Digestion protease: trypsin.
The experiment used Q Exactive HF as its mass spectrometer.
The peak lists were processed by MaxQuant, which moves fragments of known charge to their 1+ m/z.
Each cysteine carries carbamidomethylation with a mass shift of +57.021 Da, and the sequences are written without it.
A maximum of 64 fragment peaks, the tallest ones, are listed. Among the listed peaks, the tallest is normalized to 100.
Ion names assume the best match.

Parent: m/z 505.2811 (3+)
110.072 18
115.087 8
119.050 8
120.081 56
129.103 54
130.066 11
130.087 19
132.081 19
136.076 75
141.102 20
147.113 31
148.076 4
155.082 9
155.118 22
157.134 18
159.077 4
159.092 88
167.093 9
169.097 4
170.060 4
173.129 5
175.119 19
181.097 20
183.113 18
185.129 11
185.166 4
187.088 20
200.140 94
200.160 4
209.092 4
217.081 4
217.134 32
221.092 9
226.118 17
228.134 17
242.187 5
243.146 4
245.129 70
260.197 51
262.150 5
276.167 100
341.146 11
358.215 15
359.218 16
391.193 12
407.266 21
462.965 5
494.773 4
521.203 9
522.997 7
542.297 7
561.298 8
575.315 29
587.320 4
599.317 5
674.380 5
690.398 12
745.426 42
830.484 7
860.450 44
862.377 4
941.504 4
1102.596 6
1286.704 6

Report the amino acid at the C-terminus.
Arginine, R.

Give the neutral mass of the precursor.
The value is 1512.821 Da, the product of (m/z − 1.00728) and 3.

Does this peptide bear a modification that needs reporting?
No.

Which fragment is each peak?
175.119 (y1) | 276.167 (y2) | 391.193 (y3) | 575.315 (y5) | 745.426 (y7) | 860.450 (y8) | 494.773 (y9++) | 1102.596 (y10) | 587.320 (y11++) | 1286.704 (y12) | 228.134 (b2) | 200.140 (a2)

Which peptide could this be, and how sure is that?
NILANKDGLALDTR, near certain

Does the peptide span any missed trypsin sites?
Missed sites: 1, after K6.